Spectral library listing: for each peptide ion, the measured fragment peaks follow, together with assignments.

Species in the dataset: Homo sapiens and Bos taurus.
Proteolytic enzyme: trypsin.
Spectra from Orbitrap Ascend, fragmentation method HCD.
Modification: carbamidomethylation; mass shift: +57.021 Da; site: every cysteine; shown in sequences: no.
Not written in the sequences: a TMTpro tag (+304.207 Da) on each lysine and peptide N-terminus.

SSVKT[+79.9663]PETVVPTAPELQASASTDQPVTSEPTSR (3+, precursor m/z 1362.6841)
227.100 16 int(PE)
230.168 23
305.212 11 whole tag
340.183 9 int(PEL)
419.253 17
451.316 15
460.247 44 y(4)
468.240 11 int(PELQ)
490.326 8
505.823 9 b(4)++
518.321 26
546.840 8
547.341 81 b(5)-H3PO4++
578.343 10 b(3)
598.381 16
676.318 10 y(6)
701.906 8
709.373 12 b(7)++
710.912 11 b(8)-H3PO4++
750.893 17 b(8)-H2O++
760.444 24 b(9)-H3PO4++
777.366 19 y(7)
784.445 13
800.427 30 b(9)-H2O++
809.424 13
809.980 57 b(10)-H3PO4++
818.981 15
844.967 9
849.961 14 b(10)-H2O++
858.966 94 b(10)++
938.556 12
944.546 9 b(13)-H3PO4++
949.014 11 b(12)-H2O++
973.484 45 y(9)
984.526 10 b(13)-H2O++
994.036 11
1010.636 12 b(4)
1048.032 33
1050.997 13 y(20)++
1084.518 14 y(10)-NH3
1093.674 56 b(5)-H3PO4
1101.542 56 y(10)
1185.563 17 y(23)++
1216.572 8 y(11)
1271.273 9
1305.131 11
1314.138 100
1317.612 12 y(12)
1323.146 11
1324.694 10
1330.364 23
1338.660 14
1338.867 14
1354.119 10
1357.003 12 prec-NH3+++
1404.645 27 y(13)
1444.753 8
1475.678 16 y(14)
1562.711 28 y(15)
1618.953 24 b(10)-H3PO4
1633.750 29 y(16)
1716.926 32 b(10)
1761.802 14 y(17)
1874.893 9 y(18)
Certainty: 99%